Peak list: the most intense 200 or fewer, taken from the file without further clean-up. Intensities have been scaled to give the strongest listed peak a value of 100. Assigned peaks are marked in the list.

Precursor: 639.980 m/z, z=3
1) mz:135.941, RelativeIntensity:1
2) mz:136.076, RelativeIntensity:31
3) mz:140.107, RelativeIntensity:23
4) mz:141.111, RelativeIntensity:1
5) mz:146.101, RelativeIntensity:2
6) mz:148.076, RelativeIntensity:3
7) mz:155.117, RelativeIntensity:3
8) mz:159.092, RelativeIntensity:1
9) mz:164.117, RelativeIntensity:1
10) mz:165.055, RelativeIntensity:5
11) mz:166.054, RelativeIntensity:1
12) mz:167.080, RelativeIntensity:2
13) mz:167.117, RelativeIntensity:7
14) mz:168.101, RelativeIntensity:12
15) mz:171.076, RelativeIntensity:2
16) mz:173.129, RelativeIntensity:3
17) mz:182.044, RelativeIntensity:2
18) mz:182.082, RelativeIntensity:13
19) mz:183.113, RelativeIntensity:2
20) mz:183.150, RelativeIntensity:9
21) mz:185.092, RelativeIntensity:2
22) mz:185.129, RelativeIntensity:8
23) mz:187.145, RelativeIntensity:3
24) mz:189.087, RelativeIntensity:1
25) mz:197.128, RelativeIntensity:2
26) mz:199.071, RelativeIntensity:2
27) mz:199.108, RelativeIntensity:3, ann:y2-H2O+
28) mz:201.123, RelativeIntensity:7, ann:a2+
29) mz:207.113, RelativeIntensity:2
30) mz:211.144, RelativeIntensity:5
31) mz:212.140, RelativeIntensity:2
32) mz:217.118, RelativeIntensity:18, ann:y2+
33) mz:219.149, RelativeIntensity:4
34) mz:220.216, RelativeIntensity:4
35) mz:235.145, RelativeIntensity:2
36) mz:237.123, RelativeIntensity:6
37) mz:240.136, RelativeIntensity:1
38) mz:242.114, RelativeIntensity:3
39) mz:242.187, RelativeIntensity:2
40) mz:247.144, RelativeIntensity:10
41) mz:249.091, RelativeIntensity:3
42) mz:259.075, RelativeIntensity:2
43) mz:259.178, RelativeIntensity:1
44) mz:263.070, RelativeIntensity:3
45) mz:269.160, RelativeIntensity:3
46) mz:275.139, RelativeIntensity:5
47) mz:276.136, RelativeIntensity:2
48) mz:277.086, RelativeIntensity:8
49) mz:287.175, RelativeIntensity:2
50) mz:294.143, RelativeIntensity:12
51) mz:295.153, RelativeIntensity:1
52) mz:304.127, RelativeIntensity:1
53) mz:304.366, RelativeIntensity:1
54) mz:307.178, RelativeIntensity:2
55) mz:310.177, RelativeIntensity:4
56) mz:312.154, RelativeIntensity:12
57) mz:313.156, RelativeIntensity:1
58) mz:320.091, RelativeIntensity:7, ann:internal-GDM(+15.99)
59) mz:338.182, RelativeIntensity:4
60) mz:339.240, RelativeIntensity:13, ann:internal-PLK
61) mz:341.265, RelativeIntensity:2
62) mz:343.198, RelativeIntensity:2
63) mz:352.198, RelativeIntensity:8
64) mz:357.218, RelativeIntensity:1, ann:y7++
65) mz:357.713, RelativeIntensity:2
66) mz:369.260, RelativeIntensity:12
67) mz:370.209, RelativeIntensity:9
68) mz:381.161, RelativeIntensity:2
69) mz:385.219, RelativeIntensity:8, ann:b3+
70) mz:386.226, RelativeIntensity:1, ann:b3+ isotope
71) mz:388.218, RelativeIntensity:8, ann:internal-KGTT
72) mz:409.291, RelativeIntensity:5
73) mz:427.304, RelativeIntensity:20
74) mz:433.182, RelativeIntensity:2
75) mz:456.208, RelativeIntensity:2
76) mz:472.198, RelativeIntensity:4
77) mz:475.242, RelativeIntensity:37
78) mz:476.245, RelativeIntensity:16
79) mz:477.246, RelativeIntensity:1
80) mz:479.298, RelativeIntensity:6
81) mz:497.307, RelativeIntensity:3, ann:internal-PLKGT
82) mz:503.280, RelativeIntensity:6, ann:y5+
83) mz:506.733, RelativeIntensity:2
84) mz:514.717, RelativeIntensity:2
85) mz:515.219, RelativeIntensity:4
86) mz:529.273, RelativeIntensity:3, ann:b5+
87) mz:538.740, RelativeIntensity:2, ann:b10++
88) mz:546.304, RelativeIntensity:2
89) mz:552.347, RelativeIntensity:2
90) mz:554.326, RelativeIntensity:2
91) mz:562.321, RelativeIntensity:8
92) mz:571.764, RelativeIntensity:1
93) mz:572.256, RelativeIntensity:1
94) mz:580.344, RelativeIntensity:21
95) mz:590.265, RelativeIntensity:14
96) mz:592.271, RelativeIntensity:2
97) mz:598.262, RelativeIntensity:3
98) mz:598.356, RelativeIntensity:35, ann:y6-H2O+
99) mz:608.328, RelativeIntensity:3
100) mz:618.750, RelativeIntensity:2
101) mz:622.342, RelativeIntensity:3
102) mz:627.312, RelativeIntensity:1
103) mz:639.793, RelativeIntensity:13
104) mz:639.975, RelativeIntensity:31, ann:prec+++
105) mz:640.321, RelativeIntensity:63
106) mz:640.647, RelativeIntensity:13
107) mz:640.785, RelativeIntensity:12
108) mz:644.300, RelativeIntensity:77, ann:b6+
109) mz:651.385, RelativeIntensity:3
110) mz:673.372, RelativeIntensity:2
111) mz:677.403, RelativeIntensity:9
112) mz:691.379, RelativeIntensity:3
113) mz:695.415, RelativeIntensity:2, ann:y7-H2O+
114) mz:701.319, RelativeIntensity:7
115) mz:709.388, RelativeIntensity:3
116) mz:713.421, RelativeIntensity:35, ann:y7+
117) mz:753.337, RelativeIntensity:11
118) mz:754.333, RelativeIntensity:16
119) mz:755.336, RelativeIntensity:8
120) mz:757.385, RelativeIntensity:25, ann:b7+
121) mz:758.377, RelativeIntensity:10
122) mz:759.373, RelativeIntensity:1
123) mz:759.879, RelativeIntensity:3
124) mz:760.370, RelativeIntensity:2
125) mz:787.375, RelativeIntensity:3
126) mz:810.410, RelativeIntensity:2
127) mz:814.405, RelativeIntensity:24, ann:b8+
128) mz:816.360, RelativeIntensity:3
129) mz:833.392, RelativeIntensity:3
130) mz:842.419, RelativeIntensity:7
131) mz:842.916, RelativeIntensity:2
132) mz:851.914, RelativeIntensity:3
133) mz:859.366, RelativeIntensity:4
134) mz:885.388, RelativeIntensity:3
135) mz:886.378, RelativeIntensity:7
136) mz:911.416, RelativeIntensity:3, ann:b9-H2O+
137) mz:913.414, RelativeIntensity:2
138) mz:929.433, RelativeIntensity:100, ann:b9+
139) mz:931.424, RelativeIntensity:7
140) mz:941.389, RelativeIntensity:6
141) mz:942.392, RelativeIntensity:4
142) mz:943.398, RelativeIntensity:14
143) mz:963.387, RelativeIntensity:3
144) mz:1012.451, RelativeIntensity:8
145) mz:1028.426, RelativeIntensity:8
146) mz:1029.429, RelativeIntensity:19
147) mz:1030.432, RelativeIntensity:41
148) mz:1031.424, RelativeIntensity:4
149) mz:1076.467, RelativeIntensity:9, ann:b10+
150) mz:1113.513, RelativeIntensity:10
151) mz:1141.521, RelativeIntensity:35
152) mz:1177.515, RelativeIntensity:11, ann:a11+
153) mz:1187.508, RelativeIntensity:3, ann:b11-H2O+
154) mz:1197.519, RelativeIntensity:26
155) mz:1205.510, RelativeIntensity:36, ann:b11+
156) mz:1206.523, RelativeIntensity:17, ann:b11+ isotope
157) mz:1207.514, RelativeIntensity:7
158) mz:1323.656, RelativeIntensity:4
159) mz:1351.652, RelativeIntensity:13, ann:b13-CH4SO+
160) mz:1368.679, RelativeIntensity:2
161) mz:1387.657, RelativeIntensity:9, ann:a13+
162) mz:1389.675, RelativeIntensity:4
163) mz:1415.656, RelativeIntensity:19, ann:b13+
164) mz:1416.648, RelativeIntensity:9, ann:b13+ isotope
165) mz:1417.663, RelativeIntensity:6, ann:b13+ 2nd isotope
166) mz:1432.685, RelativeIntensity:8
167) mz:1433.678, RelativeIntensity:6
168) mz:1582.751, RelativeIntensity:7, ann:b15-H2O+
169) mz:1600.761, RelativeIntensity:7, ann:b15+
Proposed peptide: LDRSGDLGDM(+15.99)EPLKGTTP
Confidence: confident, 99%
Modifications: oxidation on M10
Calculated mass: 1916.9150 Da
Backbone bonds with an ion: 11 of 17
Source protein: Catenin delta-1 (CTNND1, O60716)
Location: 917-934
Organism: Homo sapiens
Neutral mass: 1916.918 Da

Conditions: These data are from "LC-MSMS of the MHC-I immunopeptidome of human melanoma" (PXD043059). The sample under study is from Homo sapiens. Conditions of this sample: extract: MHC class I immunoprecipitated peptides. Enzyme field: none; sample not digested. The spectra were recorded on orbitrap.